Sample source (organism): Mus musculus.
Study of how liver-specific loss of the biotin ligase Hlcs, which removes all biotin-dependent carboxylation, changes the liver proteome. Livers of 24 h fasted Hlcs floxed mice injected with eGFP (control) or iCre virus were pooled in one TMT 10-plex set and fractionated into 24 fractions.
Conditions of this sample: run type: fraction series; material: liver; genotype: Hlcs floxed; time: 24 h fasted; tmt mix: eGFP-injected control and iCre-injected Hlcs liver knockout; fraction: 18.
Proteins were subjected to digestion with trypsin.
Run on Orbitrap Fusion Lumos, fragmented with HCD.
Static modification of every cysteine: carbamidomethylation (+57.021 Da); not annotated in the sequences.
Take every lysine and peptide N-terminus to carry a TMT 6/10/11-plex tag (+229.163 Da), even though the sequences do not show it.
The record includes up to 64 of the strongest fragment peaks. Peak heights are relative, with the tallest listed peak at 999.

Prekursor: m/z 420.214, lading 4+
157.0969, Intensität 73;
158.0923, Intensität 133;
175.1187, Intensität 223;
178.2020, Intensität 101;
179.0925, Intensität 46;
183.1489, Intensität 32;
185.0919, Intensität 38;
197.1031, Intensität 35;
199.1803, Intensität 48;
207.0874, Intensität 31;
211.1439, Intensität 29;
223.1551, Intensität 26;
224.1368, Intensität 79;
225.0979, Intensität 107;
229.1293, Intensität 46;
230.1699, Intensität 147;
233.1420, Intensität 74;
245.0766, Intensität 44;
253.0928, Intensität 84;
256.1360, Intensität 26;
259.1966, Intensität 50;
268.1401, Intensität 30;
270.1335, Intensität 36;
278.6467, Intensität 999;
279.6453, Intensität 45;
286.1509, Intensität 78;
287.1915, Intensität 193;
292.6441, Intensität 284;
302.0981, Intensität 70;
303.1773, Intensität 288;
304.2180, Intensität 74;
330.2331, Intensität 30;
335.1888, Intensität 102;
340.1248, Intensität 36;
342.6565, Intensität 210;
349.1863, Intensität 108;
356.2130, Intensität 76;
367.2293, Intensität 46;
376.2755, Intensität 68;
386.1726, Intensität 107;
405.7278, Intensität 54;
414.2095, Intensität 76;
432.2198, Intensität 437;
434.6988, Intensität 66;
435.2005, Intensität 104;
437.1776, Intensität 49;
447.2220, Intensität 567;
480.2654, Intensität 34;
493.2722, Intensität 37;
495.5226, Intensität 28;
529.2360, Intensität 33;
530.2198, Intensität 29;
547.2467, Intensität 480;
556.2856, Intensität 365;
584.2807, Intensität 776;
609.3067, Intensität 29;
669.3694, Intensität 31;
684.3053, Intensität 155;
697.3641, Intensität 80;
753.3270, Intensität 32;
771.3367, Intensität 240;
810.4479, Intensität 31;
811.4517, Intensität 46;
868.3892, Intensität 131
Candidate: GCHILPSHDEGAR
Estimated confidence: secure, 99%
PTMs: only the fixed ones | Calculated monoisotopic mass: 1676.8256 Da | Protein match: Polymeric immunoglobulin receptor (Pigr, O70570) | Protein's organism: Mus musculus | Measured neutral mass: 1676.827 Da | Order not fixed by the main ion series: G11-A12
Ions assigned:
157.0969, Intensität 73 = int(PS-CO);
158.0923, Intensität 133 = y1-NH3;
175.1187, Intensität 223 = y1;
178.2020, Intensität 101 = ?;
179.0925, Intensität 46 = ?;
183.1489, Intensität 32 = int(LP-CO);
185.0919, Intensität 38 = int(PS);
197.1031, Intensität 35 = int(SH-CO);
199.1803, Intensität 48 = ?;
207.0874, Intensität 31 = int(SH-H2O);
211.1439, Intensität 29 = int(LP);
223.1551, Intensität 26 = ?;
224.1368, Intensität 79 = ?;
225.0979, Intensität 107 = int(SH);
229.1293, Intensität 46 = y2-NH3;
230.1699, Intensität 147 = tag ion;
233.1420, Intensität 74 = ?;
245.0766, Intensität 44 = int(DE);
253.0928, Intensität 84 = int(HD);
256.1360, Intensität 26 = ?;
259.1966, Intensität 50 = a1;
268.1401, Intensität 30 = ?;
270.1335, Intensität 36 = ?;
278.6467, Intensität 999 = ?;
279.6453, Intensität 45 = ?;
286.1509, Intensität 78 = y3-NH3;
287.1915, Intensität 193 = b1;
292.6441, Intensität 284 = b3++;
302.0981, Intensität 70 = int(DEG);
303.1773, Intensität 288 = y3;
304.2180, Intensität 74 = ?;
330.2331, Intensität 30 = ?;
335.1888, Intensität 102 = ?;
340.1248, Intensität 36 = int(SHD);
342.6565, Intensität 210 = y6++;
349.1863, Intensität 108 = b4++;
356.2130, Intensität 76 = ?;
367.2293, Intensität 46 = ?;
376.2755, Intensität 68 = ?;
386.1726, Intensität 107 = y7++;
405.7278, Intensität 54 = b5++;
414.2095, Intensität 76 = y4-H2O;
432.2198, Intensität 437 = y4;
434.6988, Intensität 66 = y8++;
435.2005, Intensität 104 = ?;
437.1776, Intensität 49 = int(PSHD);
447.2220, Intensität 567 = b2;
480.2654, Intensität 34 = ?;
493.2722, Intensität 37 = ?;
495.5226, Intensität 28 = ?;
529.2360, Intensität 33 = y5-H2O;
530.2198, Intensität 29 = y5-NH3;
547.2467, Intensität 480 = y5;
556.2856, Intensität 365 = a3;
584.2807, Intensität 776 = b3;
609.3067, Intensität 29 = ?;
669.3694, Intensität 31 = a4;
684.3053, Intensität 155 = y6;
697.3641, Intensität 80 = b4;
753.3270, Intensität 32 = y7-H2O;
771.3367, Intensität 240 = y7;
810.4479, Intensität 31 = b5;
811.4517, Intensität 46 = ?;
868.3892, Intensität 131 = y8